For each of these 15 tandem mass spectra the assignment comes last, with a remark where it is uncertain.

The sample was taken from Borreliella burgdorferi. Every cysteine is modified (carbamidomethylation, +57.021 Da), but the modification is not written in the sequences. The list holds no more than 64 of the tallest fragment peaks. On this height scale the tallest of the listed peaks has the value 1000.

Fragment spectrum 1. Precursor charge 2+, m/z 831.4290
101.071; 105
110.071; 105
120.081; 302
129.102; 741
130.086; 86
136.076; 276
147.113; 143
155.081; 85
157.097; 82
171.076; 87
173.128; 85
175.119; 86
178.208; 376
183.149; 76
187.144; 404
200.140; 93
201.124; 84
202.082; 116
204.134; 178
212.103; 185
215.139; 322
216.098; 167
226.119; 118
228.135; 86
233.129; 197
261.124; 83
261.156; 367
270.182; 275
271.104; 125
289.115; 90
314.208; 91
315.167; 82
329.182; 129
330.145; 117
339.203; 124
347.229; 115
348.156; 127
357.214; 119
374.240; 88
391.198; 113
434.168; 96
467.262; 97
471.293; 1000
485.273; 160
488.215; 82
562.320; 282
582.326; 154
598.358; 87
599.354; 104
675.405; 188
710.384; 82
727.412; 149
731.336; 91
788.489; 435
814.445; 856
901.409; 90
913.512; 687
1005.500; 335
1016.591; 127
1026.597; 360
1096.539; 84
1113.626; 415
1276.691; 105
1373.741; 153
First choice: [Acetyl]-STGPYSLVSQQPLGGK isolated at M+1 [99%]
Mods: acetylation on the N-terminus
Formula: C73H117N19O25
Calculated mass: 1659.8468 Da
Share of listed intensity explained: 59%
Residues the ladder does not order: S1-G3
Fragment ions:
mz,ion
147.113,y1
204.134,y2
261.156,y3
374.240,y4
471.293,y5
599.354,y6
727.412,y7
814.445,y8
913.512,y9
1026.597,y10
1113.626,y11
1276.691,y12
1373.741,y13
129.102,y1-H2O
130.086,y1-NH3
357.214,y4-NH3
582.326,y6-NH3
710.384,y7-NH3
155.081,GP internal
173.128,SL-CO internal
201.124,SL internal
216.098,SQ internal
226.119,QP internal
228.135,LGG internal
233.129,PY-CO internal
261.124,PY internal
315.167,VSQ internal
330.145,PYS-H2O internal
339.203,QPL internal
348.156,PYS internal
467.262,QQPL internal
101.071,Imm-Q
136.076,Imm-Y

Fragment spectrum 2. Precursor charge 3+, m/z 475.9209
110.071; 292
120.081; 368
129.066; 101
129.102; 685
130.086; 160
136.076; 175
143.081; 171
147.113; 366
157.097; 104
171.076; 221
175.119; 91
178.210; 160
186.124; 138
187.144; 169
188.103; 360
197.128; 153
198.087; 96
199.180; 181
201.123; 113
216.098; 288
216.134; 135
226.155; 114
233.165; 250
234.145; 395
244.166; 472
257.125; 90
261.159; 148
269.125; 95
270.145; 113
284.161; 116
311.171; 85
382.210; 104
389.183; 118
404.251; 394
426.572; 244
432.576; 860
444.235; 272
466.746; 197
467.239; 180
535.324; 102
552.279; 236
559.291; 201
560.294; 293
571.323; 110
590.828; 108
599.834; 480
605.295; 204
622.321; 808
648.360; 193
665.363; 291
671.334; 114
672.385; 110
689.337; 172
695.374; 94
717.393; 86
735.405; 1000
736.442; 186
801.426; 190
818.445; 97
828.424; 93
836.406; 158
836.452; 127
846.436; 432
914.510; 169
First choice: [Acetyl]-SPGNIIEHYKPK isolated at M+1 [90%]
Mods: acetylation on the N-terminus
Formula: C65H101N17O19
Calculated mass: 1423.7460 Da
Share of listed intensity explained: 31%
Residues the ladder does not order: N4-I5, Y9-K10
Fragment ions:
mz,ion
147.113,y1
244.166,y2
535.324,y4
672.385,y5
801.426,y6
914.510,y7
571.323,y9++
599.834,y10++
648.360,y11++
432.576,y11+++
129.102,y1-H2O
130.086,y1-NH3
226.155,y2-H2O
590.828,y10-H2O++
110.071,Imm-H
136.076,Imm-Y

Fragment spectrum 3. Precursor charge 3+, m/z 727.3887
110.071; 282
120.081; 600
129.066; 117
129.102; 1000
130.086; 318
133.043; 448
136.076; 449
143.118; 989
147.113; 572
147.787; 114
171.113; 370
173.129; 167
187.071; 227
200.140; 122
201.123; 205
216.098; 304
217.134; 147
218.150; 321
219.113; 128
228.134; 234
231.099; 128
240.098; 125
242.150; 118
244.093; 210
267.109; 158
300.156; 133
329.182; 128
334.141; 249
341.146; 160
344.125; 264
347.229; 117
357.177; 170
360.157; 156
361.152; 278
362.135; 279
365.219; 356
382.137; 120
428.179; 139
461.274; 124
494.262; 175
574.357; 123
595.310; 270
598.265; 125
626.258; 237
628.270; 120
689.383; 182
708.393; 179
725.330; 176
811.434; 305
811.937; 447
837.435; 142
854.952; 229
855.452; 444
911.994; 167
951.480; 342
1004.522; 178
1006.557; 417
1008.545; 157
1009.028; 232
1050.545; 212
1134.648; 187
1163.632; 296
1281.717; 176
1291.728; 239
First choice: unknown

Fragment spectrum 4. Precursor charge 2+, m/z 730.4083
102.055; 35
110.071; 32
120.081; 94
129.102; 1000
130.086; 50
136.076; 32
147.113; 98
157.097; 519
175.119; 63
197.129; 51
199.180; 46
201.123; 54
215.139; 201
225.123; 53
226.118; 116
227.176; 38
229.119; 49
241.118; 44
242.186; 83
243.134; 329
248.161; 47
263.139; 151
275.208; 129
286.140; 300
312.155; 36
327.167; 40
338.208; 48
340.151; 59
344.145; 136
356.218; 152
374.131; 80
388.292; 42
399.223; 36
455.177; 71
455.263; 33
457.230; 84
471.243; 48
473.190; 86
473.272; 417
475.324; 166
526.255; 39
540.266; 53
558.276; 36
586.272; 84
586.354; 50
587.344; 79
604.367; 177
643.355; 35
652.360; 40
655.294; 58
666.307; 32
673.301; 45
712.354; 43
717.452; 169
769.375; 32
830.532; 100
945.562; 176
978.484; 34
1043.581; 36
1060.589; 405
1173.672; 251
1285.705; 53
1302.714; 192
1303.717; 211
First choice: [Acetyl]-IELDDLIESLKK isolated at M+2 [90%]
Mods: acetylation on the N-terminus
Formula: C65H112N14O23
Calculated mass: 1456.8025 Da
Share of listed intensity explained: 51%
Residues the ladder does not order: none
Fragment ions:
mz,ion
147.113,y1
275.208,y2
388.292,y3
475.324,y4
604.367,y5
717.452,y6
830.532,y7
945.562,y8
1060.589,y9
1173.672,y10
587.344,y10++
1302.714,y11
129.102,y1-H2O
130.086,y1-NH3
586.354,y5-H2O
338.208,LIE-H2O internal
344.145,LDD internal
356.218,LIE internal
457.230,LDDL internal
471.243,DLIE internal
473.190,ELDD internal
102.055,Imm-E
1303.717,y11 13C

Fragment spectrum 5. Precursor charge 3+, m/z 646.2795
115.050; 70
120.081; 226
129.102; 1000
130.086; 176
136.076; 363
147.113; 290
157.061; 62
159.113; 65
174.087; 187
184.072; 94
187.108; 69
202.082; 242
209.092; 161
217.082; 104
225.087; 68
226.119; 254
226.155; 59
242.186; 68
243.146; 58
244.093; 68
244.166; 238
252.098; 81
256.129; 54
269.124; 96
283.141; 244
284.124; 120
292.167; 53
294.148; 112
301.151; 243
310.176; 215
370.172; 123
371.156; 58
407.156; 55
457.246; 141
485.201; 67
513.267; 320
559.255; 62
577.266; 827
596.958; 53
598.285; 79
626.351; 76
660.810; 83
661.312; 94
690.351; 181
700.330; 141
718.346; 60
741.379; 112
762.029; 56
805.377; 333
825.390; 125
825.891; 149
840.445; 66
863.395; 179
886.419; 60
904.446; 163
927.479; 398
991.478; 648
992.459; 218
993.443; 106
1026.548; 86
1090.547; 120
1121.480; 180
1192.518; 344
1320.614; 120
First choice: unassigned

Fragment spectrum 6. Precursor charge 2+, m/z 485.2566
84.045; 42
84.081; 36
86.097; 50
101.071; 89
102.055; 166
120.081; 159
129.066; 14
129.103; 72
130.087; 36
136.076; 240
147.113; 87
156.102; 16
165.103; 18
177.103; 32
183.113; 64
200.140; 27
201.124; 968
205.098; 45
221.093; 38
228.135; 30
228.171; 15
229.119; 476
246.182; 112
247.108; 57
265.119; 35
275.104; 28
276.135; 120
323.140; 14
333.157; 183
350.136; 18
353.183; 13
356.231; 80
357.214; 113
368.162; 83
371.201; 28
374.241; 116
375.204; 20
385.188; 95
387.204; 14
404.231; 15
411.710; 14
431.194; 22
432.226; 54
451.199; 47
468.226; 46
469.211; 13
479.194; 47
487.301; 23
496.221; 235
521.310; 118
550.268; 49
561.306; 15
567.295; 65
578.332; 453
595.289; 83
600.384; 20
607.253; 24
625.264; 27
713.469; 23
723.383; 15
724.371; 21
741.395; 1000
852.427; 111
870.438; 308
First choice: no peptide assigned

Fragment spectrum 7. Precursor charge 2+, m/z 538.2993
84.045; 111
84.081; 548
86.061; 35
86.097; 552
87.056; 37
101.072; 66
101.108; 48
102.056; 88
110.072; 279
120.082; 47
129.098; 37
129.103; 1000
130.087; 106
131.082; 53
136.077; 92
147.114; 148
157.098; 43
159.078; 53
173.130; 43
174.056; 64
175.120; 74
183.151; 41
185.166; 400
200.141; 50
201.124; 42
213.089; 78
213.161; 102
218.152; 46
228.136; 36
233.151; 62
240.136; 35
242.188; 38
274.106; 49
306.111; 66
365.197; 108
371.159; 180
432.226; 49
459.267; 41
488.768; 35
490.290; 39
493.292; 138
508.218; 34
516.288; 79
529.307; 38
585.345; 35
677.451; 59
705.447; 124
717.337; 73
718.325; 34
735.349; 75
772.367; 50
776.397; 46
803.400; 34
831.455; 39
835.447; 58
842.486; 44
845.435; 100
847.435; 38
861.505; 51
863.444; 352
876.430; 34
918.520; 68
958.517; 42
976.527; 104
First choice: no peptide assigned

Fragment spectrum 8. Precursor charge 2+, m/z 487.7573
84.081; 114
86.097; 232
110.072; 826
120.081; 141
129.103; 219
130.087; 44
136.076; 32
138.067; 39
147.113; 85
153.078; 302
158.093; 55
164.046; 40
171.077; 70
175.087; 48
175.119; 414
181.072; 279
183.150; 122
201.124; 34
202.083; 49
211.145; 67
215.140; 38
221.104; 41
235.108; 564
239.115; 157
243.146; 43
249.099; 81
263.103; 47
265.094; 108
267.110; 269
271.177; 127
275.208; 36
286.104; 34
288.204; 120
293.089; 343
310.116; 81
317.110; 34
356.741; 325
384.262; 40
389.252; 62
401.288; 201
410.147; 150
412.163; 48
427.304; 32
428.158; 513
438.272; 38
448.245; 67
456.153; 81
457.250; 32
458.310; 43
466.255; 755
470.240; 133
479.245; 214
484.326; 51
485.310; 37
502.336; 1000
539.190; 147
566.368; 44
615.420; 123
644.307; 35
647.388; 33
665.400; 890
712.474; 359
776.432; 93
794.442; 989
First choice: [Acetyl]-HEYTLIR isolated at M+1 [90%]
Mods: acetylation on the N-terminus
Formula: C44H68N12O13
Calculated mass: 972.5029 Da
Share of listed intensity explained: 44%
Residues the ladder does not order: none
Fragment ions:
mz,ion
175.119,y1
288.204,y2
401.288,y3
502.336,y4
665.400,y5
794.442,y6
158.093,y1-NH3
271.177,y2-NH3
384.262,y3-NH3
484.326,y4-H2O
485.310,y4-NH3
647.388,y5-H2O
776.432,y6-H2O
215.140,TL internal
86.097,Imm-L/I
110.072,Imm-H
136.076,Imm-Y

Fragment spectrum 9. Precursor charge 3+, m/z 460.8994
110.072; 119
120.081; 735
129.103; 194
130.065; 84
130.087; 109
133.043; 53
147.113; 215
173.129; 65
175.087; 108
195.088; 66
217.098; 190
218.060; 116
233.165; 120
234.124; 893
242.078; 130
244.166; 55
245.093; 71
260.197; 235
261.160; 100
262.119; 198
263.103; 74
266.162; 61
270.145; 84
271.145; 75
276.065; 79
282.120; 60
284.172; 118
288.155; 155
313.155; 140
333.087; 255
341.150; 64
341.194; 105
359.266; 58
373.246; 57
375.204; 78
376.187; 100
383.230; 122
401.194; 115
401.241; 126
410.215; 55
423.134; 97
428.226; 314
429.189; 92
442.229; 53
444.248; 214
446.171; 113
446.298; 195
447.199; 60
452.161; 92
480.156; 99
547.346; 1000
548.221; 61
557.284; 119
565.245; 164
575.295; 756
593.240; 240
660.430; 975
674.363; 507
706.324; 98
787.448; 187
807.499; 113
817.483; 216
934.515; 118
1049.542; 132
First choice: IGCDFLVFSGHK isolated at M+1 [99%]
Mods: only the fixed ones
Formula: C63H94N16O17S
Calculated mass: 1378.6704 Da
Share of listed intensity explained: 45%
Residues the ladder does not order: I1-C3
Fragment ions:
mz,ion
147.113,y1
284.172,y2
341.194,y3
428.226,y4
575.295,y5
288.155,y5++
674.363,y6
787.448,y7
934.515,y8
1049.542,y9
446.171,b4
593.240,b5
706.324,b6
129.103,y1-H2O
130.087,y1-NH3
266.162,y2-H2O
410.215,y4-H2O
557.284,y5-H2O
565.245,a5
282.120,SGH internal
333.087,GCD internal
376.187,DFL internal
423.134,CDF internal
429.189,FSGH internal
480.156,GCDF internal
110.072,Imm-H
120.081,Imm-F
133.043,Imm-C(cam)

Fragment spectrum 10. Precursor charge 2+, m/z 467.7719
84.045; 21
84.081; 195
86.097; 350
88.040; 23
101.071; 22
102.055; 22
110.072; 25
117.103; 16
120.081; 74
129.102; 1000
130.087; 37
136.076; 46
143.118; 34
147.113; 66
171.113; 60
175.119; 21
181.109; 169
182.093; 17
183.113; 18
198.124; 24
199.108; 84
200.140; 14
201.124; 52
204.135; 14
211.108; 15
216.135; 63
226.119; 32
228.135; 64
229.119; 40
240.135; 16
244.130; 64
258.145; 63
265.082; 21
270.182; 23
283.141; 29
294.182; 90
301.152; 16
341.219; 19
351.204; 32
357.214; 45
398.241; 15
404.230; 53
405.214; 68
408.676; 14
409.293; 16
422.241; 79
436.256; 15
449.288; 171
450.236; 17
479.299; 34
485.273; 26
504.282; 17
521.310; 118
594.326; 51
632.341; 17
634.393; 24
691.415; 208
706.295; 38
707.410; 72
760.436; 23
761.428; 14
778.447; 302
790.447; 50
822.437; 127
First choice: KN[Deamidated]IGFINK [99%]
Mods: deamidation on N2
Formula: C43H71N11O12
Calculated mass: 933.5284 Da
Share of listed intensity explained: 51%
Residues the ladder does not order: K1-N2, F5-N7
Fragment ions:
mz,ion
147.113,y1
521.310,y4
691.415,y6
244.130,b2
357.214,b3
129.102,y1-H2O
130.087,y1-NH3
504.282,y4-NH3
226.119,b2-H2O
199.108,b4-NH3++
216.135,a2
84.081,Imm-K-NH3
86.097,Imm-L/I
120.081,Imm-F

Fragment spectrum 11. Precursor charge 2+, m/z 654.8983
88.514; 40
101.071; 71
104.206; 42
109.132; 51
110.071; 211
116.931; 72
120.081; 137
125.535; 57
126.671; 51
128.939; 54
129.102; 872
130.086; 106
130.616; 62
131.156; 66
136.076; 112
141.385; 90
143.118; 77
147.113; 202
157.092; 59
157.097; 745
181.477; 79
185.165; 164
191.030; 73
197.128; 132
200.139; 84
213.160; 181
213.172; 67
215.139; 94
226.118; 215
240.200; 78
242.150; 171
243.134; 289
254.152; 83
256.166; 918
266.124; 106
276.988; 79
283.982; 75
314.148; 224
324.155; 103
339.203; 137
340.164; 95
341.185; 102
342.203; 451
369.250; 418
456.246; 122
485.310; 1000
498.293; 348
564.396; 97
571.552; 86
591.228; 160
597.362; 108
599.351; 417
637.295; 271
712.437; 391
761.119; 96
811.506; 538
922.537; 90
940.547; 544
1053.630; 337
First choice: [Acetyl]-IVIEVLNPQLK isolated at M+1 [90%]
Mods: acetylation on the N-terminus
Formula: C61H106N14O17
Calculated mass: 1306.7860 Da
Share of listed intensity explained: 44%
Residues the ladder does not order: I1-V2, P8-L10
Fragment ions:
mz,ion
147.113,y1
485.310,y4
599.351,y5
712.437,y6
811.506,y7
940.547,y8
1053.630,y9
129.102,y1-H2O
130.086,y1-NH3
922.537,y8-H2O
339.203,PQL internal
340.164,NPQ internal
342.203,VIE internal
456.246,EVLN internal
101.071,Imm-Q

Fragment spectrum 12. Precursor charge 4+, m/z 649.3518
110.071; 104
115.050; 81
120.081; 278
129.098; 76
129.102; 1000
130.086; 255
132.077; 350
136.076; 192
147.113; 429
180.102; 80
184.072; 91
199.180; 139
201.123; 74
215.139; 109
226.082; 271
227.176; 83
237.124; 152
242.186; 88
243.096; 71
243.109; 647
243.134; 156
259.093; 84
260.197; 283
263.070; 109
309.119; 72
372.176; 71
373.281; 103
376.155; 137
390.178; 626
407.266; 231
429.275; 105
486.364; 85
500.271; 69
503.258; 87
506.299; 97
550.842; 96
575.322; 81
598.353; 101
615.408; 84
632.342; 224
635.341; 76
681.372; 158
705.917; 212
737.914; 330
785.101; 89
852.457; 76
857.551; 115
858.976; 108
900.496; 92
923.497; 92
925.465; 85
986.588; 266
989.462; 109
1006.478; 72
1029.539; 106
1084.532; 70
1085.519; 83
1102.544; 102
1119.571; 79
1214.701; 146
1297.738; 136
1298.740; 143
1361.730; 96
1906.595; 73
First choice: NQTYKIEEIIM[Oxidation]DLENKEILIK isolated at M+1 [99%]
Mods: oxidation on M11
Formula: C115H193N27O38S
Calculated mass: 2592.3721 Da
Share of listed intensity explained: 59%
Residues the ladder does not order: N1-Q2, T3-I6, D12-L13, N15-K16
Fragment ions:
mz,ion
147.113,y1
260.197,y2
373.281,y3
486.364,y4
615.408,y5
857.551,y7
429.275,y7++
986.588,y8
1214.701,y10
1361.730,y11
681.372,y11++
737.914,y12++
858.976,y14++
923.497,y15++
243.109,b2
1006.478,b8
1119.571,b9
129.102,y1-H2O
130.086,y1-NH3
242.186,y2-H2O
1297.738,y11-CH4SO
705.917,y12-CH4SO++
226.082,b2-NH3
989.462,b8-NH3
1102.544,b9-NH3
372.176,IEE internal
376.155,IM[Oxidation]D internal
500.271,KIEE internal
503.258,EIIM[Oxidation] internal
506.299,TYKI internal
136.076,Imm-Y
1298.740,y11-CH4SO 13C

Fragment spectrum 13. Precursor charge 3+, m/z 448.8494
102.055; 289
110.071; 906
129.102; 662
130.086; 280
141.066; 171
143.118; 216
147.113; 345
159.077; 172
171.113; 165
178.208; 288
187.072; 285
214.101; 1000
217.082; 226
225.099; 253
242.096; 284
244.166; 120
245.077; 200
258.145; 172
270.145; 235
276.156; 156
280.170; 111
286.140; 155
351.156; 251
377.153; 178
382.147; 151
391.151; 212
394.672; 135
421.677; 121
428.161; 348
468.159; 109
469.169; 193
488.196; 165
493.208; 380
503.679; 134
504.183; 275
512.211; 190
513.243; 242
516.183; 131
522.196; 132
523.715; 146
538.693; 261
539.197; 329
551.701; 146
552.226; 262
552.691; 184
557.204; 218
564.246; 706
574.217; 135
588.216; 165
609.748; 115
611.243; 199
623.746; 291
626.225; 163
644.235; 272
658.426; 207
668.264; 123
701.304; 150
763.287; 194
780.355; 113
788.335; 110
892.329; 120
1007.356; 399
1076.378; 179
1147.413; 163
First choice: [Acetyl]-TSENNLSS[Phospho]NEK [85%] / [Acetyl]-TSENNLS[Phospho]SNEK [10%]
The peaks do not settle the modification site.
Mods: acetylation on the N-terminus and phosphorylation on S8
Formula: C49H82N15O27P
Calculated mass: 1343.5242 Da
Share of listed intensity explained: 24%
Residues the ladder does not order: T1-E3, S8-N9
Fragment ions under the best match:
mz,ion
147.113,y1
276.156,y2
557.204,y4
644.235,y5
493.208,y8++
588.216,b5
701.304,b6
788.335,b7
129.102,y1-H2O
130.086,y1-NH3
258.145,y2-H2O
539.197,y4-H2O
626.225,y5-H2O
102.055,Imm-E

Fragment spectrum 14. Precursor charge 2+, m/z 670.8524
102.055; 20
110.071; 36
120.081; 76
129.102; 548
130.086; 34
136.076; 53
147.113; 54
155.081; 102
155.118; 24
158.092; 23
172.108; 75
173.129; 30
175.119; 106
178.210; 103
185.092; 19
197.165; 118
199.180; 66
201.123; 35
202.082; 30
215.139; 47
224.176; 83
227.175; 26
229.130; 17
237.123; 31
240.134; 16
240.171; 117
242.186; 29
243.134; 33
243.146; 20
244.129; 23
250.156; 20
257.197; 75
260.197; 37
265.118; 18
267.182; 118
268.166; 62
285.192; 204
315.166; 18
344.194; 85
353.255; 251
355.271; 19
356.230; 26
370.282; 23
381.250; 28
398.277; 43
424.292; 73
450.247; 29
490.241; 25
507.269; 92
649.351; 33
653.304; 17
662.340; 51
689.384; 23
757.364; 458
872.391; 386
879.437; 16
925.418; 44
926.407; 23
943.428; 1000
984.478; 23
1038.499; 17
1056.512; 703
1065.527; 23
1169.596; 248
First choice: unidentified

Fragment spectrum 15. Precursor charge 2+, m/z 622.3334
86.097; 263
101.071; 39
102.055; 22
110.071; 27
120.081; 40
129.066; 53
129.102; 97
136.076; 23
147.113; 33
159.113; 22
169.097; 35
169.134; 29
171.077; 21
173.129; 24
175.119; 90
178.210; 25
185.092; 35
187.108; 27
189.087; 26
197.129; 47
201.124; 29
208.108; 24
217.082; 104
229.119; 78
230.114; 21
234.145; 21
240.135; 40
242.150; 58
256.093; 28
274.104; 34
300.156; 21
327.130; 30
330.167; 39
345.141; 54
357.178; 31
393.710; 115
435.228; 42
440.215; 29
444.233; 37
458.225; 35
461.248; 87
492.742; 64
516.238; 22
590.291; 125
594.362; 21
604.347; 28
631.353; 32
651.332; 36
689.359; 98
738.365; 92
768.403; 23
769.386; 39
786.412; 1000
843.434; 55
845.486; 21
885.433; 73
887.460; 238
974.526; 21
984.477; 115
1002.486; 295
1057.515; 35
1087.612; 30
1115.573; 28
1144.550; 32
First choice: KLN[Deamidated]QPATN[Deamidated]SLR [55%] / KLN[Deamidated]Q[Deamidated]PATNSLR [45%]
The peaks do not settle the modification site.
Fragment ions under the best match:
mz,ion
175.119,y1
887.460,y8
444.233,y8++
1002.486,y9
1115.573,y10
984.477,y9-H2O
492.742,y9-H2O++
357.178,LN[Deamidated]Q internal
86.097,Imm-L/I
101.071,Imm-Q